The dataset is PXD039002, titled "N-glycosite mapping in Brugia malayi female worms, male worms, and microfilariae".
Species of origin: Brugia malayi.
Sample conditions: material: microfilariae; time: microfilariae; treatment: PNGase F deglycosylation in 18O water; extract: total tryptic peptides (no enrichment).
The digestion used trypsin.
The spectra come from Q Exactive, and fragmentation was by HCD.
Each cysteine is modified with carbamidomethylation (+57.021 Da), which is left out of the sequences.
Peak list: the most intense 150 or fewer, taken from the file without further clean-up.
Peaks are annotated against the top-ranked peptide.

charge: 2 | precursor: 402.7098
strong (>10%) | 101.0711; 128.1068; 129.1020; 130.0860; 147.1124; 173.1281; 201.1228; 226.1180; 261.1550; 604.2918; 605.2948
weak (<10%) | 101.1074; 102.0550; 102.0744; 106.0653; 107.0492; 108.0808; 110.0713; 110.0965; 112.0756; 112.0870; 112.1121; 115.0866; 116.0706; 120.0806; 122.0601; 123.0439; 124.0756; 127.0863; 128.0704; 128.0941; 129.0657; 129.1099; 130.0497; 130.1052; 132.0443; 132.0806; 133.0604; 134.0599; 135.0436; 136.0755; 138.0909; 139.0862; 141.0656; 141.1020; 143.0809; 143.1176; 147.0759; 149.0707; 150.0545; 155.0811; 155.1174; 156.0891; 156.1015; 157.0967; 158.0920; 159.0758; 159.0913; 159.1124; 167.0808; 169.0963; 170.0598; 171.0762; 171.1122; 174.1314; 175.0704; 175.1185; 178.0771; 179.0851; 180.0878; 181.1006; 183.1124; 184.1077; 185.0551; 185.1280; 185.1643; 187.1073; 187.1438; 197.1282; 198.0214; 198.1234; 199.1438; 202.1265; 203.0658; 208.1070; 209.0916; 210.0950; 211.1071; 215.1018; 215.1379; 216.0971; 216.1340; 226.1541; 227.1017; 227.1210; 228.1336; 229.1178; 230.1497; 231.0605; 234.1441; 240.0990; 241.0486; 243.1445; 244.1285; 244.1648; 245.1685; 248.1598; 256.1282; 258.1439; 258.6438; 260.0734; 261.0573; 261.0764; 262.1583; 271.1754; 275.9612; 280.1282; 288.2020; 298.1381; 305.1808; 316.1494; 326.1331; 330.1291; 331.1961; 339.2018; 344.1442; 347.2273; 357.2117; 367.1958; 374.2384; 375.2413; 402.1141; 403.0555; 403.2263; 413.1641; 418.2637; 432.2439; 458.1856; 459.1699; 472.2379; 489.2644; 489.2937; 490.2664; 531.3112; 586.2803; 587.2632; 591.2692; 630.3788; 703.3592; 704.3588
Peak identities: 147.1124 = y1; 261.1550 = y2; 374.2384 = y3; 489.2644 = y4; 604.2918 = y5; 703.3592 = y6; 201.1228 = b2; 316.1494 = b3; 129.1020 = y1-H2O; 130.0860 = y1-NH3; 243.1445 = y2-H2O; 244.1285 = y2-NH3; 357.2117 = y3-NH3; 472.2379 = y4-NH3; 586.2803 = y5-H2O; 587.2632 = y5-NH3; 183.1124 = b2-H2O; 298.1381 = b3-H2O; 413.1641 = b4-H2O; 173.1281 = a2; 187.1073 = int(VD-CO); 203.0658 = int(DD-CO); 215.1018 = int(VD); 228.1336 = int(LN); 229.1178 = int(DL); 231.0605 = int(DD); 330.1291 = int(VDD); 344.1442 = int(DDL); 458.1856 = int(DDLN); 101.1074 = immonium K; 174.1314 = a2 isotope; 202.1265 = b2 isotope; 262.1583 = y2 isotope; 375.2413 = y3 isotope; 490.2664 = y4 isotope; 605.2948 = y5 isotope; 704.3588 = y6 isotope
Best hit: TVDDLNK
Confidence: confident
Modifications: none | Precursor mass error: +3.2 ppm | Backbone bonds with an ion: 6 of 6 | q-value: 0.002 | From protein: ATP synthase-coupling factor 6, mitochondrial (Bma-atp-4, A0A0J9XN77) | Residues: 131-137 | Organism: Brugia malayi